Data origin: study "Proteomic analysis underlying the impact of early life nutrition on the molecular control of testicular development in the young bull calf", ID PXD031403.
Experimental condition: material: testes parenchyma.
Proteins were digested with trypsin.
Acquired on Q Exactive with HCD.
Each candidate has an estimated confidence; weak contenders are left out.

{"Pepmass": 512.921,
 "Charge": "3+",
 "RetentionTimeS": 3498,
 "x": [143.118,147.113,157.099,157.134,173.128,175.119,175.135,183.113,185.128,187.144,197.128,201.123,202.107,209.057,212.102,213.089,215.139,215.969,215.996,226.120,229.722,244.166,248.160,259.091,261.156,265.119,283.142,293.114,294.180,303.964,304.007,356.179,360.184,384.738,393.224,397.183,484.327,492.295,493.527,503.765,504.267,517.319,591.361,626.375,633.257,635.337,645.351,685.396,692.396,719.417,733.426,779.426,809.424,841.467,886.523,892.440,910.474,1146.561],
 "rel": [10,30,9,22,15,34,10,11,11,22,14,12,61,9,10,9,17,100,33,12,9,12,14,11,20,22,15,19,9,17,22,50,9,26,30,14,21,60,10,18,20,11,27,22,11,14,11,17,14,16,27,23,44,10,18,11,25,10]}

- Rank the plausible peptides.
  EEYPNANQVVFAR [confident, 99%]

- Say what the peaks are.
  492.295 y4, 175.119 y1, 393.224 y3, 591.361 y5, 719.417 y6, 633.257 b5, 259.091 b2

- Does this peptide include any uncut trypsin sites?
  Zero missed sites.

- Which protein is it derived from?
  Endoplasmic reticulum resident protein 44 (ERP44, Q3T0L2), residues 77 to 89.

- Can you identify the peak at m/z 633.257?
  m/z 633.257 is due to b5, that is, the first 5 residues (EEYPN), charge 1+.

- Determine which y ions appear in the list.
  y1, y3, y4, y5 and y6.